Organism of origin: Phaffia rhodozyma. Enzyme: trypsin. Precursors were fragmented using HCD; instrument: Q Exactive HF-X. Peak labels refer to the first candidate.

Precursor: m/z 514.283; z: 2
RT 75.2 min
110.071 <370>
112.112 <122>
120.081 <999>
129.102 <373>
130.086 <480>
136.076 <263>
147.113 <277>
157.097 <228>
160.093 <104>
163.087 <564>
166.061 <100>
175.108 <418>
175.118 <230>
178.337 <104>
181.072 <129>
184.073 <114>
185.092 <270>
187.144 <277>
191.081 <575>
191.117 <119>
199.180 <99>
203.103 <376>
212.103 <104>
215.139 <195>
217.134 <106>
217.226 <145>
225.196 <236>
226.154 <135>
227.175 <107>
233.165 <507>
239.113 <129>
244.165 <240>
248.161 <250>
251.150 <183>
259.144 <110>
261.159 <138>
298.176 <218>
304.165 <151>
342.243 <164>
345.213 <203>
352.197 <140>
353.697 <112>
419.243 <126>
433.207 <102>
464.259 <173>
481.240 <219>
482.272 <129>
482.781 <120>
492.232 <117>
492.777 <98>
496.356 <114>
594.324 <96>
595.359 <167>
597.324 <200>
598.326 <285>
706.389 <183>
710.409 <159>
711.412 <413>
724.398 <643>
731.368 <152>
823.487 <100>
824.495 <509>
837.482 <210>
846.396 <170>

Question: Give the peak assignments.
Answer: [(147.113, "y1"), (244.165, "y2"), (345.213, "y3"), (482.272, "y4"), (595.359, "y5"), (724.398, "y6"), (837.482, "y7"), (419.243, "y7²⁺"), (191.081, "b1"), (304.165, "b2"), (433.207, "b3"), (129.102, "y1-H2O"), (130.086, "y1-NH3"), (226.154, "y2-H2O"), (464.259, "y4-H2O"), (706.389, "y6-H2O"), (353.697, "y6-H2O²⁺"), (163.087, "a1"), (239.113, "int(HT)"), (251.150, "int(IH)"), (352.197, "int(IHT)"), (481.240, "int(EIHT)"), (110.071, "imm(H)"), (120.081, "imm(F)")]

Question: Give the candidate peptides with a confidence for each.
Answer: [+43.0058]-FIEIHTPK (90%)

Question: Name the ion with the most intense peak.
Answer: The signal at m/z 120.081 is annotated imm(F): the immonium ion of phenylalanine.

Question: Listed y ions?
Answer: y1, y2, y3, y4, y5, y6 and y7.

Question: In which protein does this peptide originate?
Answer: Aspartate--tRNA ligase, cytoplasmic (A0A0F7SGA7), residues 271 to 278.